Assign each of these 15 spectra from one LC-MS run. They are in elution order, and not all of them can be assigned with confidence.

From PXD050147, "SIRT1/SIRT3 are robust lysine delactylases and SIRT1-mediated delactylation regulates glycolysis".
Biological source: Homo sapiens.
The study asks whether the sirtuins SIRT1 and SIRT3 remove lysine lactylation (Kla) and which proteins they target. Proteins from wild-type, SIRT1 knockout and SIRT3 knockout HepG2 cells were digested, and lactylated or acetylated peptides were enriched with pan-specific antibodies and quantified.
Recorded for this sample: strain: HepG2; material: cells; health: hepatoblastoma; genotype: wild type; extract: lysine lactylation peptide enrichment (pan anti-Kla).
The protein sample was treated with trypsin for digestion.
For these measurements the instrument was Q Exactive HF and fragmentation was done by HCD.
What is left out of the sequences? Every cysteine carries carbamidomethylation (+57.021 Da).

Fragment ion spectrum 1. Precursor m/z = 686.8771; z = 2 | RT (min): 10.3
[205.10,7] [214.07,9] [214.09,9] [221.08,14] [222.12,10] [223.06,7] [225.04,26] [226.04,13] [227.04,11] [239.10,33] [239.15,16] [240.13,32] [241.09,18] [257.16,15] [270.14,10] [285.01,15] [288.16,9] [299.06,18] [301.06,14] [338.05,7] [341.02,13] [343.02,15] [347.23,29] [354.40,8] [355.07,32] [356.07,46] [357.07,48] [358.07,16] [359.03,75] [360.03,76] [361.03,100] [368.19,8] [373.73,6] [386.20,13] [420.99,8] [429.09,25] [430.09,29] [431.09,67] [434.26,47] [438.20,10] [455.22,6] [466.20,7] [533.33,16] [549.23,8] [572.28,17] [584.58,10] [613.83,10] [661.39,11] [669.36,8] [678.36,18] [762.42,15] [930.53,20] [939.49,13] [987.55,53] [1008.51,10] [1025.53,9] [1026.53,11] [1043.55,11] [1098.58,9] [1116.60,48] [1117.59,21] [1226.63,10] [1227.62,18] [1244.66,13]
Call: KQEGPATQVSK[Lactyl]K
Estimated confidence: 90%
Calculated monoisotopic mass: 1371.7358 Da | Bond coverage: 10 of 11 | Organism: Homo sapiens | Order not shown by the fragments: P5-A6
Labelled peaks:
b2-18	239.15
b2-17	240.13
b2	257.16
internal PAT	270.14
y2	347.23
b3-18	368.19
b3	386.20
y3	434.26
y4	533.33
b11^2+	613.83
y5	661.39
p-17^2+	678.36
y6	762.42
y8	930.53
b9	939.49
y9	987.55
b10-18	1008.51
b10	1026.53
y10-18	1098.58
y10	1116.60
b11	1226.63
y11-17	1227.62
y11	1244.66

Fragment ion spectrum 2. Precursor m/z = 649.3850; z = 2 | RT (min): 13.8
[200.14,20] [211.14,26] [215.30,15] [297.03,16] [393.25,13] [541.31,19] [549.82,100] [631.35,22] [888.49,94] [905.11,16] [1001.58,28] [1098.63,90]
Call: AKPLGTVQQK[Lactyl]R
Estimated confidence: 35%
Other contenders: other (prob. 65%)
Labelled peaks:
b2	200.14
internal PL	211.14
b4-17	393.25
y9-17^2+	541.31
y9^2+	549.82
y4	631.35
y7	888.49
y8	1001.58
y9	1098.63

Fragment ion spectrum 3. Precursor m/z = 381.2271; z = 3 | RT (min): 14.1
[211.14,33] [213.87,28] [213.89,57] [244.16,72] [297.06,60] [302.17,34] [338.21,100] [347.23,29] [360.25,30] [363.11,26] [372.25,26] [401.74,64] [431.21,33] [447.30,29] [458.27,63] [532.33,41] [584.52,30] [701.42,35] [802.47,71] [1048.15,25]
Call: AGPLTK[Lactyl]EKPK selected as M+1
Estimated confidence: 65%
Other contenders: AGPLTKEK[Lactyl]PK selected as M+1 (prob. 5%); other (prob. 30%)
Labelled peaks for the leading candidate:
y2	244.16
y8^3+	338.21
y3	372.25
y6^2+	401.74
internal TK[Lactyl]E	431.21
y7^2+	458.27
y5	701.42
y6	802.47

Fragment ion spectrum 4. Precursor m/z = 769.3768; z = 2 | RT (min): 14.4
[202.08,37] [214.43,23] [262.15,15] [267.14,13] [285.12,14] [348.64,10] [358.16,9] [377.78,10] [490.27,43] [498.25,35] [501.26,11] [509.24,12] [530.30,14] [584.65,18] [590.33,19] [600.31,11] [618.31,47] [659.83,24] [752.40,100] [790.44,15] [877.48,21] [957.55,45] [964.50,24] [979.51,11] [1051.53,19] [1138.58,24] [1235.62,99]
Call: NSTPSSSSSLQK[Lactyl]SR
Estimated confidence: 90%
Calculated monoisotopic mass: 1536.7380 Da | Bond coverage: 9 of 13 | Organism: Homo sapiens | Order not shown by the fragments: N1-S2, S9-L10, Q11-K12, S13-R14
Labelled peaks:
b2	202.08
y2	262.15
b3-18	285.12
y4	590.33
y11^2+	618.31
y12-18^2+	659.83
y6	790.44
y7	877.48
y8	964.50
y9	1051.53
y10	1138.58
y11	1235.62

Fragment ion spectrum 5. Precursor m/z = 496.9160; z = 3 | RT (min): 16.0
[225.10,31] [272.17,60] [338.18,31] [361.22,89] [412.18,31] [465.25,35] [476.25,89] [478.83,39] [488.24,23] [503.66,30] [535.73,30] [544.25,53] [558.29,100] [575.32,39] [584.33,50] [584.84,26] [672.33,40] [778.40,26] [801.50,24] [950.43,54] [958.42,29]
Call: LSK[Lactyl]HCSQVDSVR selected as M+1
Estimated confidence: 40%
Other contenders: other (prob. 60%)
Labelled peaks:
internal K[Lactyl]H	338.18
y3	361.22
y4	476.25
y9-17^2+	535.73
y9^2+	544.25
y5-17	558.29
y5	575.32
y8	950.43

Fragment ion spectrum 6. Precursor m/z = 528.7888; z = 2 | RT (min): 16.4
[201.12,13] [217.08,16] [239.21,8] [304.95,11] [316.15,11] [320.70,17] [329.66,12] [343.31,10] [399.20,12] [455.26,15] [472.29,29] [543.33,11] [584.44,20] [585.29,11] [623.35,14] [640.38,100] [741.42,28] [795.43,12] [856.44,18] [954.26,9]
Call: LSDTPAPK[Lactyl]R
Estimated confidence: 90%
Calculated monoisotopic mass: 1055.5611 Da | Bond coverage: 5 of 8 | Organism: Homo sapiens | Order not shown by the fragments: L1-S2, P7-R9
Labelled peaks:
b2	201.12
internal DT	217.08
b3	316.15
y5^2+	320.70
y3-17	455.26
y3	472.29
y4	543.33
b6	585.29
y5-17	623.35
y5	640.38
y6	741.42
y7	856.44

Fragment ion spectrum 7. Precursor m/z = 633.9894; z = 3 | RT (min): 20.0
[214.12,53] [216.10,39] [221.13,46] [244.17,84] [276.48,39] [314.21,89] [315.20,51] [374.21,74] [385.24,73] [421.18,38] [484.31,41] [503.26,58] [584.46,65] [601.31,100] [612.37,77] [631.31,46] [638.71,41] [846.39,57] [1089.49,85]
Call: LK[Lactyl]AVQAQGGESQQEAQR
Estimated confidence: 90%
Calculated monoisotopic mass: 1898.9446 Da | Bond coverage: 9 of 16 | Organism: Homo sapiens | Order not shown by the fragments: L1-K2, A6-Q7, G8-E10, S11-Q12, A15-R17
Labelled peaks:
internal SQ	216.10
b2	314.21
y3	374.21
b3	385.24
b4	484.31
y4	503.26
b5	612.37
y5	631.31
y7	846.39
y10	1089.49

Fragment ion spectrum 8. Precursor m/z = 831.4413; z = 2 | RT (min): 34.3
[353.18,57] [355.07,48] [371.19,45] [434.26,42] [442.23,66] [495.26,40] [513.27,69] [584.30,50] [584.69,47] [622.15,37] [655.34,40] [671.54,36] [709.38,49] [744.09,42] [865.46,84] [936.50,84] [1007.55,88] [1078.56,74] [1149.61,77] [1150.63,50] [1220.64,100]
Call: APTTAAAAAAGVSSTK[Lactyl]SK
Estimated confidence: 85%
Other contenders: other (prob. 15%)
Calculated monoisotopic mass: 1660.8632 Da | Bond coverage: 9 of 17 | Organism: Homo sapiens | Order not shown by the fragments: A1-T4, G11-V12, S13-T15, K16-K18
Labelled peaks:
b4-18	353.18
b4	371.19
y3	434.26
b5	442.23
b6-18	495.26
b6	513.27
b7	584.30
b8	655.34
y6	709.38
y8	865.46
y9	936.50
y10	1007.55
y11	1078.56
y12	1149.61
y13	1220.64

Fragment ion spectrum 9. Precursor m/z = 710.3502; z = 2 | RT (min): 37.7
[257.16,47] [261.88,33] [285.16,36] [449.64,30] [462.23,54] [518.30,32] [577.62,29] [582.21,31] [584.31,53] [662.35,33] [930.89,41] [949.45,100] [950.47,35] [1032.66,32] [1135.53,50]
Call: GNIWSAEK[Lactyl]GGNSK
Estimated confidence: 40%
Other contenders: other (prob. 60%)
Labelled peaks:
a3	257.16
b3	285.16
y5	462.23
y6	662.35
y9	949.45
y10	1135.53

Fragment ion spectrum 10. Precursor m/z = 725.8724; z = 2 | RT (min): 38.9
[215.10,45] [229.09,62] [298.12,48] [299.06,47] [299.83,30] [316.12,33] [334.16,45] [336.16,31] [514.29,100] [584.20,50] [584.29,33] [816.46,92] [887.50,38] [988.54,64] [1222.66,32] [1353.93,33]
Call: NNSFTAPSTVGK[Lactyl]R
Estimated confidence: 30%
Other contenders: other (prob. 70%)
Labelled peaks:
b2	229.09
b3-18	298.12
b3	316.12
y4-17	514.29
y7	816.46
y8	887.50
y9	988.54
y11	1222.66

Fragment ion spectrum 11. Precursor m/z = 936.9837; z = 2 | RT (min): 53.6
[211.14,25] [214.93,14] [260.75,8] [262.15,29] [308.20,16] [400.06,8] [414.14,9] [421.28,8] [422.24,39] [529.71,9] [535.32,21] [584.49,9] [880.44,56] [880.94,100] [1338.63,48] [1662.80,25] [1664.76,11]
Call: IPPLNPGQGPGPNK[Lactyl]GDSR
Estimated confidence: 30%
Other contenders: other (prob. 70%)
Labelled peaks:
b2	211.14
y2	262.15
b3	308.20
b4	421.28
internal PPLN	422.24
b5	535.32
y17^2+	880.44
y17^2+ isotope	880.94
y13	1338.63
y16	1662.80

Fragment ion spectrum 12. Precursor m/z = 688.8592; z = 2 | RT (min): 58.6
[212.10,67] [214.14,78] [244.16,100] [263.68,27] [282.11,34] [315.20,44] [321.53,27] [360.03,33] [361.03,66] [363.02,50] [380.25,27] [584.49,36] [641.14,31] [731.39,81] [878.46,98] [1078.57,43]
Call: NPSSLFSK[Lactyl]EAPK
Estimated confidence: 90%
Calculated monoisotopic mass: 1375.6983 Da | Bond coverage: 6 of 11 | Organism: Homo sapiens | Order not shown by the fragments: N1-P2, S4-L5, S7-E9, P11-K12
Labelled peaks:
b2	212.10
y2	244.16
b3-17	282.11
y3	315.20
y6	731.39
y7	878.46
y9	1078.57

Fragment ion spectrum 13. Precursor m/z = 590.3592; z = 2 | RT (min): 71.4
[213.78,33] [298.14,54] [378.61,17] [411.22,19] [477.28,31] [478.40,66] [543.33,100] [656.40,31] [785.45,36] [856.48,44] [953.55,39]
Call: LLPAELPAK[Lactyl]R
Estimated confidence: 90%
Calculated monoisotopic mass: 1178.7023 Da | Bond coverage: 5 of 9 | Organism: Homo sapiens | Order not shown by the fragments: P7-R10
Labelled peaks:
internal PAE	298.14
internal LPAE	411.22
y8^2+	477.28
y4	543.33
y5	656.40
y6	785.45
y7	856.48
y8	953.55

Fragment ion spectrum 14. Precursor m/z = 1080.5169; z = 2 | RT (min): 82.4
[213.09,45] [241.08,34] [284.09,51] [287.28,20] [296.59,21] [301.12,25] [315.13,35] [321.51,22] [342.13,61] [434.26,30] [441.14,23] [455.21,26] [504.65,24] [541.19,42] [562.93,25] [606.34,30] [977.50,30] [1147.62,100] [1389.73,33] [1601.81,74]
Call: EEGQDPDEIGIELEATSK[Lactyl]K
Estimated confidence: 40%
Other contenders: other (prob. 60%)
Labelled peaks:
internal DP	213.09
b2-18	241.08
internal PDE	342.13
y3	434.26
b5-18	541.19
y5	606.34
y8	977.50
y10	1147.62
y12	1389.73
y14	1601.81

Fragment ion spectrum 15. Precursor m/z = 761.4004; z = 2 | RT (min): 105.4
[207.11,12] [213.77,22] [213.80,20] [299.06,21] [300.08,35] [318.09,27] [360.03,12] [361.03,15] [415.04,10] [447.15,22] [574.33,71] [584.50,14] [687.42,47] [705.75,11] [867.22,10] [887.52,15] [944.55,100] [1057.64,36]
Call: DDSFLGK[Lactyl]LGGTLAR
Estimated confidence: 40%
Other contenders: other (prob. 60%)
Labelled peaks:
b3-18	300.08
b3	318.09
b4-18	447.15
y6	574.33
y7	687.42
y9	944.55
y10	1057.64